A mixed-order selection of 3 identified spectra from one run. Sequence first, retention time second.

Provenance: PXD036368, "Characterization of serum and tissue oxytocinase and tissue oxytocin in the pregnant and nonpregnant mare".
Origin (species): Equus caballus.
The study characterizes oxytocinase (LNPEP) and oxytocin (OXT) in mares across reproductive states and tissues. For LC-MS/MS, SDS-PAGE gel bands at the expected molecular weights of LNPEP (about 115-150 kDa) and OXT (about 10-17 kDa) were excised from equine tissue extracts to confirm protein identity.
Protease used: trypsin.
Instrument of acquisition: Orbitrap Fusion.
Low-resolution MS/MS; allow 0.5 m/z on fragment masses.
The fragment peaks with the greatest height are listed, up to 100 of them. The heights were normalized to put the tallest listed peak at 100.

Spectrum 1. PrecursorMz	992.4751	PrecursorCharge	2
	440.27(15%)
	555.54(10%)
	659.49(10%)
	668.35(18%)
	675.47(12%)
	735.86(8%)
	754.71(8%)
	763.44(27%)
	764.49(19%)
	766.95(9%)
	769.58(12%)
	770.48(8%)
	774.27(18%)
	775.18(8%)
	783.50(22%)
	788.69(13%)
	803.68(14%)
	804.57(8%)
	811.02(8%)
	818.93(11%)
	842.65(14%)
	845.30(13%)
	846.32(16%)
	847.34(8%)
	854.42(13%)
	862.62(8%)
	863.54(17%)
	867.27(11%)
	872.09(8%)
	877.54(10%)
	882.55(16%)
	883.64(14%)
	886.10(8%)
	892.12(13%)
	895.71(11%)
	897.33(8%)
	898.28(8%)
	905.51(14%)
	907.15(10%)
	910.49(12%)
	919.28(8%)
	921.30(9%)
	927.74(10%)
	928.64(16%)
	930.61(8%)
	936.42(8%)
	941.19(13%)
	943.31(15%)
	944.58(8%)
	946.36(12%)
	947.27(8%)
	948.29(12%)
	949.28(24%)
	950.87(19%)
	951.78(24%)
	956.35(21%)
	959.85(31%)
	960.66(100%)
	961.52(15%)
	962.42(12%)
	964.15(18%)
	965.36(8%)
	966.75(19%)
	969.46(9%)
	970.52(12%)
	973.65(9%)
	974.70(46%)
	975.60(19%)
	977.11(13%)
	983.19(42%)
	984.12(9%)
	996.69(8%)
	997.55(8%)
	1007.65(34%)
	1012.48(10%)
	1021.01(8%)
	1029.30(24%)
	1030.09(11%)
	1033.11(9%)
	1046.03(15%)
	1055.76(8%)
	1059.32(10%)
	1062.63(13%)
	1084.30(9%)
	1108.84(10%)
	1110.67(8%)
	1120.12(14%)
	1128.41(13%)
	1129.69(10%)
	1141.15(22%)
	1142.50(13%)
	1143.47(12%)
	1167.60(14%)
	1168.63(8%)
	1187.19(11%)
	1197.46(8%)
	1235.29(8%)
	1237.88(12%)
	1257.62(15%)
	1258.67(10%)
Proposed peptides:
- LQQELDDLM(+15.99)VDLDHQR (99%)
Annotated peaks: 440.27 (y3+) | 668.35 (y5+) | 783.50 (y6+) | 882.55 (y7+) | 983.19 (p-H2O++) | 1142.50 (y9+) | 1257.62 (y10+) | 1258.67 (y10+ isotope)
Retention time: 31.0 min

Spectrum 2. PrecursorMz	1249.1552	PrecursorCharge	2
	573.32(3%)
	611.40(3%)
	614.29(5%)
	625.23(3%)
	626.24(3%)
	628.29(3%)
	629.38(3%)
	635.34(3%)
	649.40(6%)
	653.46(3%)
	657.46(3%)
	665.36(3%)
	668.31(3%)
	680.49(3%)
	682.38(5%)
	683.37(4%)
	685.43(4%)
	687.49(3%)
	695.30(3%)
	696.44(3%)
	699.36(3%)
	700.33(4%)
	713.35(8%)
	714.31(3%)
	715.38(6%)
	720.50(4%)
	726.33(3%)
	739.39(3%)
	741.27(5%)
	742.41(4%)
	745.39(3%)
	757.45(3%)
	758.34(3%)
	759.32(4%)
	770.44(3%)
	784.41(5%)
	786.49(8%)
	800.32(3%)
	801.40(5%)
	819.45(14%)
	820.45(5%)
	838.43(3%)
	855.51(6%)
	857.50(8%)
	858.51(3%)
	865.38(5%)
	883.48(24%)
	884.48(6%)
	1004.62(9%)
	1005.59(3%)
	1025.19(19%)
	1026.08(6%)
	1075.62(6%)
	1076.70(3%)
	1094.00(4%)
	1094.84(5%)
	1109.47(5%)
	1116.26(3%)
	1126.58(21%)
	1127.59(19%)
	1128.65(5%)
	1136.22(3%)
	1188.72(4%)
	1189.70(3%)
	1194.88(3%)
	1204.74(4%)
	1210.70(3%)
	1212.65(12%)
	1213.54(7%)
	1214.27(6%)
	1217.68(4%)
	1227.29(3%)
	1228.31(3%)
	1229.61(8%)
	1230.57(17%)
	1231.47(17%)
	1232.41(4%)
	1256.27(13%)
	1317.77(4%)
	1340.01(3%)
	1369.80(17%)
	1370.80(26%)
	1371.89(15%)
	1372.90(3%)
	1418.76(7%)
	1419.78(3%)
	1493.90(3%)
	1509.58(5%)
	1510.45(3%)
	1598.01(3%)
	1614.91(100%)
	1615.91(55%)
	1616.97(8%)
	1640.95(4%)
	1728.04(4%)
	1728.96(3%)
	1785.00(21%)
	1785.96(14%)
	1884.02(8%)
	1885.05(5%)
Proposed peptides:
- YM(+15.99)FGVVGIPVTEIAFAAQELGIR (90%)
Annotated peaks: 614.29 (b5+) | 685.43 (a6+) | 695.30 (b6-H2O+) | 713.35 (b6+) | 714.31 (b6+ isotope) | 715.38 (y6+) | 770.44 (b7+) | 786.49 (y7+) | 857.50 (y8+) | 858.51 (y8+ isotope) | 865.38 (b8-H2O+) | 883.48 (b8+) | 884.48 (b8+ isotope) | 1004.62 (y9+) | 1005.59 (y9+ isotope) | 1075.62 (y10+) | 1076.70 (y10+ isotope) | 1188.72 (y11+) | 1189.70 (y11+ isotope) | 1317.77 (y12+) | 1418.76 (y13+) | 1419.78 (y13+ isotope) | 1493.90 (b14+) | 1614.91 (y15+) | 1615.91 (y15+ isotope) | 1640.95 (b15+) | 1728.04 (y16+) | 1728.96 (y16+ isotope) | 1785.00 (y17+) | 1785.96 (y17+ isotope) | 1884.02 (y18+) | 1885.05 (y18+ isotope)
Retention time: 65.1 min

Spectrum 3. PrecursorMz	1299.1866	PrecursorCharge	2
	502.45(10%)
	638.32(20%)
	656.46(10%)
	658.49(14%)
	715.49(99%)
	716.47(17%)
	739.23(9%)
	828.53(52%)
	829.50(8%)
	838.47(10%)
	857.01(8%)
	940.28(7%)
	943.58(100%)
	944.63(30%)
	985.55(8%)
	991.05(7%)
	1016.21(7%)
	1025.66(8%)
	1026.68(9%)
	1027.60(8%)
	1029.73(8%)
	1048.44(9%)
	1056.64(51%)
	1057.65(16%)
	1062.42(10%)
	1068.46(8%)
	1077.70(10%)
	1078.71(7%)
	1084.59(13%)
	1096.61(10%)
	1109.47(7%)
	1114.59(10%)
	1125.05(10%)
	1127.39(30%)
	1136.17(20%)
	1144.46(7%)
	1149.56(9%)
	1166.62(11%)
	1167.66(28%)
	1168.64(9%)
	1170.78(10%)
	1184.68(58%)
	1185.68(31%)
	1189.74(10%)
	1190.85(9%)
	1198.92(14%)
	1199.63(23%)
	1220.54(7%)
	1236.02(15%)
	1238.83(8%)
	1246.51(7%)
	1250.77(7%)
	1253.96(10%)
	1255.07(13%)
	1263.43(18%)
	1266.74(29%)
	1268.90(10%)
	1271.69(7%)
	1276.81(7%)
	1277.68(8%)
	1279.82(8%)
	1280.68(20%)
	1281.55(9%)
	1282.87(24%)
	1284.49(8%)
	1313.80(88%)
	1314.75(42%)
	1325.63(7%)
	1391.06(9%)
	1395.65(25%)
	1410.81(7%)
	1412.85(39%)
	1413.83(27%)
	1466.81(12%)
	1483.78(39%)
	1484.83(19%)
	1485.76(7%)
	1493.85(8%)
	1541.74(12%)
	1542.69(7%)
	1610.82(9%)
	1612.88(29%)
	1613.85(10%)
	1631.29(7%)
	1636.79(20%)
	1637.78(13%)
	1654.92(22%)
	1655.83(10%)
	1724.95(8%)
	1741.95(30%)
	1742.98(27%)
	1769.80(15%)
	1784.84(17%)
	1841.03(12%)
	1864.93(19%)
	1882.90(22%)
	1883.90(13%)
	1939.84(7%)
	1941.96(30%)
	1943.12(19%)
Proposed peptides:
- TVGSPDVTVEEAVEQIDIGGVTLLR (99%)
Annotated peaks: 502.45 (y4+) | 638.32 (b7-H2O+) | 656.46 (b7+) | 658.49 (y6+) | 715.49 (y7+) | 716.47 (y7+ isotope) | 828.53 (y8+) | 829.50 (y8+ isotope) | 838.47 (b9-H2O+) | 943.58 (y9+) | 944.63 (y9+ isotope) | 985.55 (b10+) | 1056.64 (y10+) | 1057.65 (y10+ isotope) | 1096.61 (b11-H2O+) | 1114.59 (b11+) | 1127.39 (y21++) | 1167.66 (y11-NH3+ or b12-H2O+) | 1170.78 (y22++) | 1184.68 (y11+) | 1266.74 (b13-H2O+) | 1313.80 (y12+) | 1314.75 (y12+ isotope) | 1395.65 (b14-H2O+) | 1412.85 (y13+) | 1413.83 (y13+ isotope) | 1466.81 (y14-NH3+) | 1483.78 (y14+) | 1484.83 (y14+ isotope) | 1541.74 (b15+) | 1542.69 (b15+ isotope) | 1612.88 (y15+) | 1613.85 (y15+ isotope) | 1636.79 (b16-H2O+) | 1654.92 (b16+) | 1655.83 (b16+ isotope) | 1724.95 (y16-NH3+) | 1741.95 (y16+) | 1742.98 (y16+ isotope) | 1769.80 (b17+) | 1841.03 (y17+) | 1864.93 (b18-H2O+) | 1882.90 (b18+) | 1883.90 (b18+ isotope) | 1939.84 (b19+) | 1941.96 (y18+) | 1943.12 (y18+ isotope)
Retention time: 56.4 min